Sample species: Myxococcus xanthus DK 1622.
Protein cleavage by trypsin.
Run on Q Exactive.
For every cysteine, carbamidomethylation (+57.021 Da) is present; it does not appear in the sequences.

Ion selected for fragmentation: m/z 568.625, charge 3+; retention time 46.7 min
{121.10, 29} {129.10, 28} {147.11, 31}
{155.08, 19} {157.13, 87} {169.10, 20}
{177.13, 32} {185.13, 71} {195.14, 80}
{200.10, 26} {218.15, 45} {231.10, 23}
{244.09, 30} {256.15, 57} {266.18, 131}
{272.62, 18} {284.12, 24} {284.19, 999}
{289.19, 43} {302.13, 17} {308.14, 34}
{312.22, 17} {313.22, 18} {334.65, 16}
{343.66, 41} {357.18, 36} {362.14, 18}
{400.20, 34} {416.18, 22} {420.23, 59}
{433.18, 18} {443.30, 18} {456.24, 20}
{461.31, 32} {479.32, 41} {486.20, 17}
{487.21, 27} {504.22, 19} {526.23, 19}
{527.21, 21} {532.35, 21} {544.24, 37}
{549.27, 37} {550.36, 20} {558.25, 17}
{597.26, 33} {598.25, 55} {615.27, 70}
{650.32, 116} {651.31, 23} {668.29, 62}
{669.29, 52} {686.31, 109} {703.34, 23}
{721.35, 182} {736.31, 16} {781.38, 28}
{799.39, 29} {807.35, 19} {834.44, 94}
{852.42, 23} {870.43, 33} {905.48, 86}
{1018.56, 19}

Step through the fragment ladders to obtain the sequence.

The precursor ion at m/z 568.625 carries charge 3+, so its neutral mass is 1702.853 Da.

y series (read from the C-terminus; start 19.018, water plus a proton):
y1 147.11: +128.09 = K
y2 218.15: +71.04 = A
y3 289.19: +71.04 = A
y4 420.23: +131.04 = M
y5 549.27: +129.04 = E
y6 650.32: +101.05 = T
y7 721.35: +71.03 = A
y8 834.44: +113.09 = L/I
y9 905.48: +71.04 = A
y10 1018.56: +113.08 = L/I
Intact peptide (MH+) less the final y ion: 685.30 = a gap (residues unknown)

The b ions, taken from the N-terminus, build up from a proton (1.007):
b2 200.10: +199.09 = tentatively A + Q, order unknown
b4 416.18: +216.08 = tentatively D + T, or E + S, order unknown
b5 544.24: +128.06 = Q
b6 615.27: +71.03 = A
b7 686.31: +71.04 = A
b8 799.39: +113.08 = L/I
b9 870.43: +71.04 = A

These steps get as far as {199.09}{216.08}QAALALATEMAAK, leaving the gaps open. Mass does not tell L from I, so L stands for either.

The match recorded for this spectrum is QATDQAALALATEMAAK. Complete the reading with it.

QA weighs 199.096, for the gap of 199.09.
TD weighs 216.075, for the gap of 216.08.
The peptide's calculated mass is 1702.856 Da.

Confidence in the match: 99%
Ion assignments: [(129.10, "y1-H2O"), (147.11, "y1"), (200.10, "b2"), (218.15, "y2"), (284.12, "b3-NH3"), (289.19, "y3"), (302.13, "int ATE"), (362.14, "int TEM"), (416.18, "b4"), (420.23, "y4"), (433.18, "int ATEM"), (526.23, "b5-H2O"), (527.21, "b5-NH3"), (544.24, "b5"), (549.27, "y5"), (597.26, "b6-H2O"), (598.25, "b6-NH3"), (615.27, "b6"), (650.32, "y6"), (668.29, "b7-H2O"), (669.29, "b7-NH3"), (686.31, "b7"), (703.34, "y7-H2O"), (721.35, "y7"), (781.38, "b8-H2O"), (799.39, "b8"), (834.44, "y8"), (852.42, "b9-H2O"), (870.43, "b9"), (905.48, "y9"), (1018.56, "y10")]